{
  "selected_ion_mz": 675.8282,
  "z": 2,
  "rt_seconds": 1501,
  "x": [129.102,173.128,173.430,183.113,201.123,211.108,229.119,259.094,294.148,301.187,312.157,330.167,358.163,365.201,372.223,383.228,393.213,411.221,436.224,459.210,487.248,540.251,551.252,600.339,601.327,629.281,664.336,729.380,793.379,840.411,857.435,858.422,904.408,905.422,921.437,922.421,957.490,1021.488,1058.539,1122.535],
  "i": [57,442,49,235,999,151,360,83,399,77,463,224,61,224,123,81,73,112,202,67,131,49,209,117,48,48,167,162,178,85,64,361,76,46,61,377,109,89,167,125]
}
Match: EVTVEEIN[Deamidated]AAM[Oxidation]K
Probability correct: 99%
Not ruled out: none in contention
PTMs: deamidation on N8 and oxidation on M11
Monoisotopic mass: 1349.6384 Da
Explained intensity: 77%
Bond coverage: 8 of 11
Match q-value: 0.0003
Precursor neutral mass: 1349.642 Da
Residues the ladder does not order: E1-V2, M11-K12
Marked peaks:
a2: 201.123
b3-H2O: 312.157
y2: 294.148
y8: 922.421
y8-CH4SO: 858.422
b2: 229.119
b3: 330.167
y5: 551.252
y4: 436.224
y7: 793.379
y6: 664.336
y10-CH4SO: 1058.539
y7-CH4SO: 729.380
b2-H2O: 211.108
y10: 1122.535
y4-CH4SO: 372.223
y6-CH4SO: 600.339
b4-H2O: 411.221
y9-CH4SO: 957.490
y9: 1021.488
internal EE: 259.094
y3-CH4SO: 301.187
y8-H2O: 904.408
internal TVEE: 459.210
internal VEE: 358.163
y1-H2O: 129.102

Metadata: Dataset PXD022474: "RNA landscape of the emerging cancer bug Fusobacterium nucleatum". The sample was taken from Fusobacterium nucleatum subsp. nucleatum ATCC 23726. The peptides result from digestion with trypsin. The instrument in this experiment was Orbitrap Fusion; ions were fragmented by HCD.